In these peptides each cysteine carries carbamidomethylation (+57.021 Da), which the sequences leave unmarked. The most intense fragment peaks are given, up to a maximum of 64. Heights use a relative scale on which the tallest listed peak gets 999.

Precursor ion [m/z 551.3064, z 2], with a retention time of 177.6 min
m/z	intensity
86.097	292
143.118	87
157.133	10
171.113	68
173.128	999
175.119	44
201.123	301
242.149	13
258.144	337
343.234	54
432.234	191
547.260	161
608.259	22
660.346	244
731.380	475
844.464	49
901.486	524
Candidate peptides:
- SLGLAIDWAR: very high
Mods: none
Formula: C50H80N14O14
Monoisotopic mass: 1100.5978 Da
Cleavages seen: 7 of 9
From protein: Leucine--tRNA ligase (leuS, Q88DN1)
Taxon: Pseudomonas putida
Observed mass: 1100.598 Da
Residues the ladder does not order: S1-L2, W8-A9
Explained peaks: 86.10 = imm. L/I; 143.12 = int LG-CO; 171.11 = int LG; 173.13 = a2; 175.12 = y1; 201.12 = b2; 242.15 = int GLA; 258.14 = b3; 432.23 = y3; 547.26 = y4; 660.35 = y5; 731.38 = y6; 844.46 = y7; 901.49 = y8

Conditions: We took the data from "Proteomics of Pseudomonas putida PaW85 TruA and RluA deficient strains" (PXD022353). The sample analysed here came from Pseudomonas putida KT2440. Recorded for this sample: strain: PaW85 (KT2440 isogenic); material: whole cells; genotype: wild type; medium: M9 glucose + casamino acids; time: mid-log phase. Peptides were generated by digestion with trypsin. What were the spectra measured on? LTQ Orbitrap XL.